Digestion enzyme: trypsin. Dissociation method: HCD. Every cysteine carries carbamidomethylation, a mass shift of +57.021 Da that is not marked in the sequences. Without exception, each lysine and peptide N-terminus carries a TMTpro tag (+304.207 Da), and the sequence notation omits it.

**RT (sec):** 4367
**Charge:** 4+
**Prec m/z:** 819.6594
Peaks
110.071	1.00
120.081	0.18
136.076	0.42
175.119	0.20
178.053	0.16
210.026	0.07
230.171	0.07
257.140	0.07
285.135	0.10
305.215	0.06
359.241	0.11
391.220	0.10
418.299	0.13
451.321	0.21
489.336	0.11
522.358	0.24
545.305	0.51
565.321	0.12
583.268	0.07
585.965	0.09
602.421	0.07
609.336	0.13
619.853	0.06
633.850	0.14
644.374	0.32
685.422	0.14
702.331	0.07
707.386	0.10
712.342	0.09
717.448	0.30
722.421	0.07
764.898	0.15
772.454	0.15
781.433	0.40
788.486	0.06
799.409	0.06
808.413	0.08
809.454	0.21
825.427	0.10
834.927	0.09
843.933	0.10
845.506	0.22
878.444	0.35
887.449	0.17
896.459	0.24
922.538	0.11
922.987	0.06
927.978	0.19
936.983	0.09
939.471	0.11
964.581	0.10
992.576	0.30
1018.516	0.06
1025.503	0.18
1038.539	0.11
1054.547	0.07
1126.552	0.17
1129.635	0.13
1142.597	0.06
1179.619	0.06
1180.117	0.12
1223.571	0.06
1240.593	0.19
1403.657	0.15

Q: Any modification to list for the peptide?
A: Negative.

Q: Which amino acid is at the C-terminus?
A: Arginine, written R.

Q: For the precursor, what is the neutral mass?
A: The calculation (m/z − 1.00728) × 4 returns 3274.608 Da.

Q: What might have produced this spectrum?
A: IAIDAGFHHFDSASVYNTEDHVGEAIR, probability 0.99

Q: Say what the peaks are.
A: immonium H (110.071) | immonium F (120.081) | immonium Y (136.076) | y1 (175.119) | internal-FH-CO (257.140) | internal-FH (285.135) | tag ion (305.215) | y3 (359.241) | y7²⁺ (391.220) | b1 (418.299) | b2 (489.336) | y5 (545.305) | b8²⁺ (565.321) | b3 (602.421) | b9²⁺ (633.850) | y6 (644.374) | y12²⁺ (702.331) | b10²⁺ (707.386) | b4 (717.448) | b11²⁺ (764.898) | y7 (781.433) | b5 (788.486) | b12-H2O²⁺ (799.409) | b12²⁺ (808.413) | b13-H2O²⁺ (834.927) | b13²⁺ (843.933) | b6 (845.506) | y8-H2O (878.444) | b14²⁺ (887.449) | y8 (896.459) | b15-H2O²⁺ (927.978) | b15²⁺ (936.983) | a7 (964.581) | b7 (992.576) | b16²⁺ (1018.516) | y9 (1025.503) | y10 (1126.552) | b8 (1129.635) | y11-NH3 (1223.571) | y11 (1240.593) | y12 (1403.657)

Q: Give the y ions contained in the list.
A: y1, y3, y5, y6, y7, y8, y9, y10, y11 and y12.

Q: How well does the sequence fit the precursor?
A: The error is +3.6 ppm, given a calculated m/z of 819.6565.

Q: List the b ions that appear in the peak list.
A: b1, b2, b3, b4, b5, b6, b7, b8, b9, b10, b11, b12, b13, b14, b15 and b16.

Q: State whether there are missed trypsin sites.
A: Zero.